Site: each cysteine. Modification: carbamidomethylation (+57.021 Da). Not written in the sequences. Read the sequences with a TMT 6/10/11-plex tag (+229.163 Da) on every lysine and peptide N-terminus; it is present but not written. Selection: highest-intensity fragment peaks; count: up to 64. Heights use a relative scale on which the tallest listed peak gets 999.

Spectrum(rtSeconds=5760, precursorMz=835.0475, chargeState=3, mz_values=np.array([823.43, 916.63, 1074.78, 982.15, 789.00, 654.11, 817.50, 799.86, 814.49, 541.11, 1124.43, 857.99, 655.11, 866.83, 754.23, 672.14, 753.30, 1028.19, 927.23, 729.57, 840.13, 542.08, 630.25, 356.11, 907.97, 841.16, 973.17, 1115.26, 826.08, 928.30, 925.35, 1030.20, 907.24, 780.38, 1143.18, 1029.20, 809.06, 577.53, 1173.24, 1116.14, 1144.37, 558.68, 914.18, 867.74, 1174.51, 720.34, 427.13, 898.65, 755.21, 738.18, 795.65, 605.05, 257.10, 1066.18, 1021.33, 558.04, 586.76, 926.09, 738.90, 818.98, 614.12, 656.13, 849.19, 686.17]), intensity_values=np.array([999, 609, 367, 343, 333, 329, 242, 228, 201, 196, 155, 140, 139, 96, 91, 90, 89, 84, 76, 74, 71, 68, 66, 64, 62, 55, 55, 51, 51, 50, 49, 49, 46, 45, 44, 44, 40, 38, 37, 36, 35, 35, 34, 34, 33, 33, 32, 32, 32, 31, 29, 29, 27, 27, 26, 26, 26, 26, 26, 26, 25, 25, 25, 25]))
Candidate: METYCNSGSTDTSSVINAVTH, probability 99%
Monoisotopic mass: 2502.1206 Da | Explained intensity: 60% | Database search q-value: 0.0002 | Protein: D-beta-hydroxybutyrate dehydrogenase, mitochondrial (Bdh1, Q80XN0) | Precursor neutral mass: 2502.121 Da | Cleavage: one end was not made by the enzyme | Residues the ladder does not order: M1-Y4, N6-S7, G8-T12
Explained peaks: y2+ (257.10); y3+ (356.11); y4+ (427.13); y5+ (541.11); y5+ 13C (542.08); y6+ (654.11); y6+ 13C (655.11); b10-H2O++ or b10-NH3++ (672.14); y7+ (753.30); b4+ (754.23); b4+ 13C (755.21); b12++ (789.00); b13-H2O++ (823.43); y8+ (840.13); b14-H2O++ or y17-NH3++ (866.83); b5+ (914.18); b15++ (925.35); y9+ (927.23); y9+ 13C (928.30); b16++ (982.15); b6+ or y10+ (1028.19); b18++ (1074.78); b7+ (1115.26); b7+ 13C (1116.14); b19++ (1124.43); b20++ (1174.51)

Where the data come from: The origin of the sample is Mus musculus. The digesting enzyme was trypsin. These are CID spectra. Fragment tolerance: 0.5 m/z.